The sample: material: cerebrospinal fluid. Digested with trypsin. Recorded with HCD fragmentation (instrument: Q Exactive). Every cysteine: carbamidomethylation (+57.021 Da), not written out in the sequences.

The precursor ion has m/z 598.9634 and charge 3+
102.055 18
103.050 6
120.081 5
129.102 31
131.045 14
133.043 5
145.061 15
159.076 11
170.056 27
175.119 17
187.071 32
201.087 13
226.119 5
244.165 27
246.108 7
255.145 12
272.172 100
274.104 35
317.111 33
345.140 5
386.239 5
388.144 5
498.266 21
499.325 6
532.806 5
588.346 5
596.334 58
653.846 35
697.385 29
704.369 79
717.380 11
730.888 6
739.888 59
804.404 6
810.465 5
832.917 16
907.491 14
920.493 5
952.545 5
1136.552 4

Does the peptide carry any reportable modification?
Yes, it bears carbamylation on the N-terminus.

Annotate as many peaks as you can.
175.119 y1+, 272.172 y2+, 498.266 y4+, 907.491 y8+, 596.334 y11++, 653.846 y12++, 704.369 y13++, 739.888 y14++, 804.404 y15++, 832.917 y16++, 131.045 b1+, 317.111 b3+, 388.144 b4+, 255.145 y2-NH3+, 730.888 y14-H2O++, 170.056 b2-H2O+, 103.050 a1+, 159.076 int(GE-CO), 187.071 int(GE), 201.087 int(EA), 226.119 int(PQ), 274.104 int(TDG), 345.140 int(ATDG), 102.055 immonium E

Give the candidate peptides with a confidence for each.
1. (+43.01)-SGEATDGARPQALPEPR (0.90)

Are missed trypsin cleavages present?
No site was missed.